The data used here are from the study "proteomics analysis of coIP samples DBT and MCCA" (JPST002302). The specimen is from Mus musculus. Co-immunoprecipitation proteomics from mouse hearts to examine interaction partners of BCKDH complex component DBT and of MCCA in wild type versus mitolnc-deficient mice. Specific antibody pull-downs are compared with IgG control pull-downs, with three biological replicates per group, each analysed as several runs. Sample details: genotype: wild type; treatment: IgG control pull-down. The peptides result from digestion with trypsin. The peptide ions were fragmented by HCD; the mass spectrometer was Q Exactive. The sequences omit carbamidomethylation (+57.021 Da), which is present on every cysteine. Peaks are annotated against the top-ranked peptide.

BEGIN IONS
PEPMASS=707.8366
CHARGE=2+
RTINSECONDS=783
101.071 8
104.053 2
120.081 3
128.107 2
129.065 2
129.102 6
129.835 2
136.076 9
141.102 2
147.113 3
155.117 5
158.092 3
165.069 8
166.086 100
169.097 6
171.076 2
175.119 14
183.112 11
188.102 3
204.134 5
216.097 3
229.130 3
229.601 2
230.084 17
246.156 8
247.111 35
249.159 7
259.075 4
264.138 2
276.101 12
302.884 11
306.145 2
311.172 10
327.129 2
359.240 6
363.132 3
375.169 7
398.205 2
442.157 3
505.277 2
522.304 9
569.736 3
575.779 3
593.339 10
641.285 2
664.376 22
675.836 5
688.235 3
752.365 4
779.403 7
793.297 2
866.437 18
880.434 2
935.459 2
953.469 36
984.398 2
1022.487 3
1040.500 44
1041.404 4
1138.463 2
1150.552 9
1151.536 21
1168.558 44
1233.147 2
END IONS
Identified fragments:
  175.119 y_1 +R
  246.156 y_2 +A
  359.240 y_3 +L
  522.304 y_4 +Y
  593.339 y_5 +A
  664.376 y_6 +A
  779.403 y_7 +D
  866.437 y_8 +S
  953.469 y_9 +S
  1040.500 y_10 +S
  1168.558 y_11 +Q
  247.111 b_2 +VM(ox)
  375.169 b_3 +Q
  158.092 y_1-NH3
  229.130 y_2-NH3
  505.277 y_4-NH3
  935.459 y_9-H2O
  1022.487 y_10-H2O
  1150.552 y_11-H2O
  1151.536 y_11-NH3
  575.779 y_11-H2O++
  183.112 b_2-CH4SO
  311.172 b_3-CH4SO
  398.205 b_4-CH4SO
  675.836 parent-CH4SO++
  188.102 internal QS-CO
  216.097 internal QS
  276.101 internal M(ox)Q
  306.145 internal AAY
  363.132 internal M(ox)QS
  101.071 imm. Q
  104.053 imm. M
  136.076 imm. Y
Putative IDs: {"VM(ox)QSSSDAAYLAR": 0.99}
PTMs: oxidation on M2
Elemental formula: C58H95N17O22S
Monoisotopic mass: 1413.6558 Da
Precursor error: +2.0 ppm
Species: Mus musculus
Neutral mass: 1413.659 Da
Stretches of unproven order: V1-M2